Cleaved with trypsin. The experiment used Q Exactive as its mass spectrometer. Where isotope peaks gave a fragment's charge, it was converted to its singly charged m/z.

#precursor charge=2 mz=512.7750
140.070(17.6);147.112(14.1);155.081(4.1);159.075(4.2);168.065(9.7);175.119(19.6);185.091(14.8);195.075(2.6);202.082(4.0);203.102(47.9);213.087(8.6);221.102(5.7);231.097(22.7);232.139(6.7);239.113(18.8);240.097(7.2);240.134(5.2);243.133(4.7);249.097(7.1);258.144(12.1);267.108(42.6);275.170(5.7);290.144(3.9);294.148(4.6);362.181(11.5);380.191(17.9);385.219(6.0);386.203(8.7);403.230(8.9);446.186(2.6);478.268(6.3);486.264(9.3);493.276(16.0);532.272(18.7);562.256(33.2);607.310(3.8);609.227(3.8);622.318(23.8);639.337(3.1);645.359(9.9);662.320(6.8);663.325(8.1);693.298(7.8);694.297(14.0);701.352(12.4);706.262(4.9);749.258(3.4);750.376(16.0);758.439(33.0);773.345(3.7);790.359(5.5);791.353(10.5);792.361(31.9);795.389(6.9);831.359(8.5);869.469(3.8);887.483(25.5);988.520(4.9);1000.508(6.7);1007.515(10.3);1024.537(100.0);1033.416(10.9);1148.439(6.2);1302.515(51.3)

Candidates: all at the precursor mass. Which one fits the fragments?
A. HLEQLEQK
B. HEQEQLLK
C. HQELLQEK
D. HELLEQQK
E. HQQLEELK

Answer: D
Matches among the b and y ions: 6 for A, 4 for B, 2 for C, 12 for D and 2 for E.

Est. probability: 99%
Marked peaks:
147.112 y1
239.113 a2
249.097 b2-18
258.144 y2-17
267.108 b2
275.170 y2
362.181 b3-18
380.191 b3
385.219 y3-18
386.203 y3-17
403.230 y3
493.276 b4
532.272 y4
622.318 b5
645.359 y5
750.376 b6
758.439 y6
869.469 y7-18
887.483 y7
1024.537 precursor